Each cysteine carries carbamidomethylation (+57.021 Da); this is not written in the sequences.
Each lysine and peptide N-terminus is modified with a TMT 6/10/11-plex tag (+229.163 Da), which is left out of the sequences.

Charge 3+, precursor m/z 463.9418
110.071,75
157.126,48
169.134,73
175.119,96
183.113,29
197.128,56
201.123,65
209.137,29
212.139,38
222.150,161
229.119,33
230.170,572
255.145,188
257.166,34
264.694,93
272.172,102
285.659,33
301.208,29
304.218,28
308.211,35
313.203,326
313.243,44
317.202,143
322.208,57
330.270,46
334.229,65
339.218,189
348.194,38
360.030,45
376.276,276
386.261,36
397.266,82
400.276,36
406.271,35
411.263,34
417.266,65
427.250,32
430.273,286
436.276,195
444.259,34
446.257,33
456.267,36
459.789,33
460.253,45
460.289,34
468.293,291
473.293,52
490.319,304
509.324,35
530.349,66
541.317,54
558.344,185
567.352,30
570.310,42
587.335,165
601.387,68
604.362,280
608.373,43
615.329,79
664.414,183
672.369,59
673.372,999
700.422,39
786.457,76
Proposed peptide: SQLDINNK
Confidence in the match: near certain
Calculated mass: 1388.8029 Da; Precursor mass error: +0.5 ppm; Share of listed intensity explained: 46%; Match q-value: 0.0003; Protein: Dynamin-1-like protein (Dnm1l, O35303); Organism: Rattus norvegicus; Residues the ladder does not order: Q2-L3
Peaks accounted for: b4 673.372 | whole tag 230.170 | y2 490.319 | y3 604.362 | y1 376.276 | b3 558.344 | y3-NH3 587.335 | b1 317.202 | b5 786.457 | a3 530.349 | a2 417.266 | b3-NH3 541.317 | y2-NH3 473.293 | y4-NH3 700.422 | b2-H2O 427.250

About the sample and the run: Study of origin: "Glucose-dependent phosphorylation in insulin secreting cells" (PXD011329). The sample material stems from Rattus norvegicus. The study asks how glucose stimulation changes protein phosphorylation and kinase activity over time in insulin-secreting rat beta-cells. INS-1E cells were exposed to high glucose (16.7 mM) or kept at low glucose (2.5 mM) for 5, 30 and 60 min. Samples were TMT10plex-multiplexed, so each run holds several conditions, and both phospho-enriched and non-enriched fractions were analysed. Sample conditions: strain: INS-1E; material: cell lysate; medium: Krebs-Ringer bicarbonate HEPES buffer; extract: TiO2 phosphopeptide-enriched; multiplexed conditions: high glucose 16.7 mM and low glucose 2.5 mM at 5, 30 and 60 min. The digest was prepared with trypsin. Data were collected on LTQ Orbitrap Elite.